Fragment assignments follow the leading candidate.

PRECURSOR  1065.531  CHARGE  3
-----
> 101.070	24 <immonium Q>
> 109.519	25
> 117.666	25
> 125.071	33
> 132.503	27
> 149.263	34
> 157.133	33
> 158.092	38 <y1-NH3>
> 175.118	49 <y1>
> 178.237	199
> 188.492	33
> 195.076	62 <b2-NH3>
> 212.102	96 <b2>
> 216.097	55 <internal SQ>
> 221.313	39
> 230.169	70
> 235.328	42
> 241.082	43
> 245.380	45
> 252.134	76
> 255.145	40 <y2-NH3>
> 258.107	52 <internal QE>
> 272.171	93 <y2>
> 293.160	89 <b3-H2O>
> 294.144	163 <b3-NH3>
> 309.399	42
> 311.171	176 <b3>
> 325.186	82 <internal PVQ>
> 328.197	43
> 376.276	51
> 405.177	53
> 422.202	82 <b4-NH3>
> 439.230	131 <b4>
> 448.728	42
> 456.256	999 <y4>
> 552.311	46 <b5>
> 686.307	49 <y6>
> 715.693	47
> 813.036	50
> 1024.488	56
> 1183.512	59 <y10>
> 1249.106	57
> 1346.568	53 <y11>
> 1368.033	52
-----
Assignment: NPVQISQEQLLALETALYC(+57.02)THVDDPSPR
Match confidence: 0.90
Not ruled out: none
Mods: carbamidomethylation on C19; Formula: C138H220N38O47S; Calculated mass: 3193.5714 Da; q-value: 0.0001; Protein: Carbonic anhydrase (CA12, A0ABI7ZJ38); Position in protein: 240-267; Measured neutral mass: 3193.571 Da

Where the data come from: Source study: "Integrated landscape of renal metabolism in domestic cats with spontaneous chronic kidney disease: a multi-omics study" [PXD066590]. The sample was taken from Felis catus. The sample: material: kidney cortex. Proteolysis was carried out with trypsin. Tandem mass spectra were obtained on Orbitrap Fusion Lumos.